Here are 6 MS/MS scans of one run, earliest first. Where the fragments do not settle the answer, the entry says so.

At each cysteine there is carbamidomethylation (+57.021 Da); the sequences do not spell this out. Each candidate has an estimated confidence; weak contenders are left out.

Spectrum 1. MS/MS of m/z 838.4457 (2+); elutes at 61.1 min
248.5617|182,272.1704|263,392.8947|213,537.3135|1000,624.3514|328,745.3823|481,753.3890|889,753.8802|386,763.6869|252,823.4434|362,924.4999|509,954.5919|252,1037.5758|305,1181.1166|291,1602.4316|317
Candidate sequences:
1) VAPENQLTAQSPPAPR: probable
Observed mass: 1674.877 Da
Ion assignments:
248.5617|182 = unknown,272.1704|263 = y2,392.8947|213 = unknown,537.3135|1000 = y5,624.3514|328 = y6,745.3823|481 = unknown,753.3890|889 = y14++,753.8802|386 = unknown,763.6869|252 = unknown,823.4434|362 = y8,924.4999|509 = y9,954.5919|252 = unknown,1037.5758|305 = y10,1181.1166|291 = unknown,1602.4316|317 = unknown

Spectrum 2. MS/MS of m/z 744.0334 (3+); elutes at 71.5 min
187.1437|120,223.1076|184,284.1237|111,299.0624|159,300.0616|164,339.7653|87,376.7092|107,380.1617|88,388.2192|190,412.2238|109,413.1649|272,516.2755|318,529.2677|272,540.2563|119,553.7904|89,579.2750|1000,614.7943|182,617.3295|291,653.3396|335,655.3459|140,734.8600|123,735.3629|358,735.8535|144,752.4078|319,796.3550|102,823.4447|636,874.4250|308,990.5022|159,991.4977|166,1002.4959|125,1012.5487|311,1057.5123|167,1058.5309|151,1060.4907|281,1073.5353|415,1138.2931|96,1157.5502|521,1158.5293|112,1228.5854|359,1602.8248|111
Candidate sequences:
1) YSPAYAHLVAPGEEGATGAGPSK: probable
Observed mass: 2229.078 Da
Ion assignments:
187.1437|120 = unknown,223.1076|184 = a2,284.1237|111 = int(PGE),299.0624|159 = unknown,300.0616|164 = unknown,339.7653|87 = unknown,376.7092|107 = unknown,380.1617|88 = unknown,388.2192|190 = y4,412.2238|109 = unknown,413.1649|272 = int(PGEE),516.2755|318 = y6,529.2677|272 = unknown,540.2563|119 = int(PAYAH),553.7904|89 = unknown,579.2750|1000 = y13++,614.7943|182 = y14++,617.3295|291 = y7,653.3396|335 = int(PAYAHL),655.3459|140 = unknown,734.8600|123 = unknown,735.3629|358 = unknown,735.8535|144 = unknown,752.4078|319 = unknown,796.3550|102 = unknown,823.4447|636 = unknown,874.4250|308 = y10,990.5022|159 = y21++,991.4977|166 = unknown,1002.4959|125 = b9,1012.5487|311 = unknown,1057.5123|167 = unknown,1058.5309|151 = unknown,1060.4907|281 = y12,1073.5353|415 = b10,1138.2931|96 = unknown,1157.5502|521 = y13,1158.5293|112 = unknown,1228.5854|359 = y14,1602.8248|111 = unknown

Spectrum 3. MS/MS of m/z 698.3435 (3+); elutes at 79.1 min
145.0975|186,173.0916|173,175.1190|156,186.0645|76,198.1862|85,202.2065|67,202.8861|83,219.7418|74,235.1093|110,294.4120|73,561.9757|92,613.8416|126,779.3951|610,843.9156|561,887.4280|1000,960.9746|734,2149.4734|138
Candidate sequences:
1) TAFSESEDDESRPAVALIR: probable
Observed mass: 2092.009 Da
Ion assignments:
145.0975|186 = a2,173.0916|173 = b2,175.1190|156 = y1,186.0645|76 = unknown,198.1862|85 = unknown,202.2065|67 = unknown,202.8861|83 = unknown,219.7418|74 = unknown,235.1093|110 = int(FS),294.4120|73 = unknown,561.9757|92 = unknown,613.8416|126 = y11++,779.3951|610 = y14++,843.9156|561 = y15++,887.4280|1000 = y16++,960.9746|734 = y17++,2149.4734|138 = unknown

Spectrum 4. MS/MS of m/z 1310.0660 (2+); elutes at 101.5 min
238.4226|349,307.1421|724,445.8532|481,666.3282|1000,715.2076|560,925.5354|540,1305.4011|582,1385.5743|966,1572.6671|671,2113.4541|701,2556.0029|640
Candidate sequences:
1) MDTESGLWQSVSCESQQPYVCK: uncertain
Observed mass: 2618.117 Da
Ion assignments:
238.4226|349 = unknown,307.1421|724 = y2,445.8532|481 = unknown,666.3282|1000 = y5,715.2076|560 = unknown,925.5354|540 = unknown,1305.4011|582 = unknown,1385.5743|966 = y11,1572.6671|671 = unknown,2113.4541|701 = unknown,2556.0029|640 = unknown

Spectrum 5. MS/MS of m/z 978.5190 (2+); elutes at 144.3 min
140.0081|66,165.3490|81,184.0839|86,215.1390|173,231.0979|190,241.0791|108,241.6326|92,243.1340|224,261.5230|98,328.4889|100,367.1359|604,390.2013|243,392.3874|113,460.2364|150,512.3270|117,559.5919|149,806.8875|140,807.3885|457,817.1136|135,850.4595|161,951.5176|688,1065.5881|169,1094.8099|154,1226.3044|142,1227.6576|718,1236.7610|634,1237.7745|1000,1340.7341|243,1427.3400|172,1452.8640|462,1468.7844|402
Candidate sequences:
1) TESGLQIYLTQFESLVK: probable
Observed mass: 1955.023 Da
Ion assignments:
140.0081|66 = unknown,165.3490|81 = unknown,184.0839|86 = unknown,215.1390|173 = unknown,231.0979|190 = b2,241.0791|108 = unknown,241.6326|92 = unknown,243.1340|224 = unknown,261.5230|98 = unknown,328.4889|100 = unknown,367.1359|604 = unknown,390.2013|243 = unknown,392.3874|113 = unknown,460.2364|150 = unknown,512.3270|117 = unknown,559.5919|149 = unknown,806.8875|140 = unknown,807.3885|457 = unknown,817.1136|135 = unknown,850.4595|161 = y7,951.5176|688 = y8,1065.5881|169 = unknown,1094.8099|154 = unknown,1226.3044|142 = unknown,1227.6576|718 = y10,1236.7610|634 = unknown,1237.7745|1000 = unknown,1340.7341|243 = y11,1427.3400|172 = unknown,1452.8640|462 = unknown,1468.7844|402 = y12

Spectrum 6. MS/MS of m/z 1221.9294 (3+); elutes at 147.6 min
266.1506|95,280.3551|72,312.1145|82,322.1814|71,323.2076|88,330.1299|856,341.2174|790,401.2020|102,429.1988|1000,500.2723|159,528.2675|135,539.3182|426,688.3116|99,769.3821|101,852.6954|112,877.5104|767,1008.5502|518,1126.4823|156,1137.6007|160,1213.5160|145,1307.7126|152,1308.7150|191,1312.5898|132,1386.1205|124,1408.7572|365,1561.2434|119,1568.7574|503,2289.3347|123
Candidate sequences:
1) AEEVVPPAMYQFSQYVCQQTGLEMPQLPTPPK: probable
Observed mass: 3662.766 Da
Ion assignments:
266.1506|95 = int(PPA),280.3551|72 = unknown,312.1145|82 = b3-H2O,322.1814|71 = unknown,323.2076|88 = y3-H2O,330.1299|856 = b3,341.2174|790 = y3,401.2020|102 = a4,429.1988|1000 = b4,500.2723|159 = a5,528.2675|135 = b5,539.3182|426 = y5,688.3116|99 = int(PPAMYQ),769.3821|101 = unknown,852.6954|112 = unknown,877.5104|767 = y8,1008.5502|518 = y9,1126.4823|156 = unknown,1137.6007|160 = y10,1213.5160|145 = unknown,1307.7126|152 = y12,1308.7150|191 = y12 isotope,1312.5898|132 = unknown,1386.1205|124 = unknown,1408.7572|365 = y13,1561.2434|119 = unknown,1568.7574|503 = y27++,2289.3347|123 = unknown

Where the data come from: Source species: Mus musculus. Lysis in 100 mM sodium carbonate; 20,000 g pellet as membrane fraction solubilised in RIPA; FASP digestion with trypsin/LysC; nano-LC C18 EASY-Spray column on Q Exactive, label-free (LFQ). Recorded for this sample: strain: CT26; tumor type: colorectal cancer; extract: membrane-enriched fraction. Protein cleavage by trypsin. Precursors were fragmented using HCD; instrument: Q Exactive.